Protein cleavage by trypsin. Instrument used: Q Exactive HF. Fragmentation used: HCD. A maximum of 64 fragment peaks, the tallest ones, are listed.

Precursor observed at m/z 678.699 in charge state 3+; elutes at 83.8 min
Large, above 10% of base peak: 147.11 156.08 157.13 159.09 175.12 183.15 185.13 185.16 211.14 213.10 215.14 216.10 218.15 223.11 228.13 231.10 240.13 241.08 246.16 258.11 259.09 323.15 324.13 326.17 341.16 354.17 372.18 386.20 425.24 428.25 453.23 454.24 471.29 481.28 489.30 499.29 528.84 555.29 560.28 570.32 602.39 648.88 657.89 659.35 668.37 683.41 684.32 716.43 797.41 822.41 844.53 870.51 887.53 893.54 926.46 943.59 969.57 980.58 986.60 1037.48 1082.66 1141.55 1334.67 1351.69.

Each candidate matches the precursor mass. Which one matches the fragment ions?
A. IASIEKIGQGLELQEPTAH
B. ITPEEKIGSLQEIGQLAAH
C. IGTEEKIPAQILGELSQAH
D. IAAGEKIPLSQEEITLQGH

D: IAAGEKIPLSQEEITLQGH.

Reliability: high, 99%
Marked peaks: y1 = 156.08, y2 = 213.10, y3 = 341.16, y4 = 454.24, y5 = 555.29, y6 = 668.37, y7 = 797.41, y8 = 926.46, y10 = 1141.55, y12 = 1351.69, b2 = 185.13, b6 = 570.32, b7 = 683.41, b9 = 893.54, b10 = 980.58, y3-H2O = 323.15, y3-NH3 = 324.13, y12-NH3 = 1334.67, a2 = 157.13, internal AGE = 258.11, internal EEI-H2O = 354.17, internal EEI = 372.18, internal AGEK = 386.20, internal GEKI = 428.25, internal PLSQEE = 684.32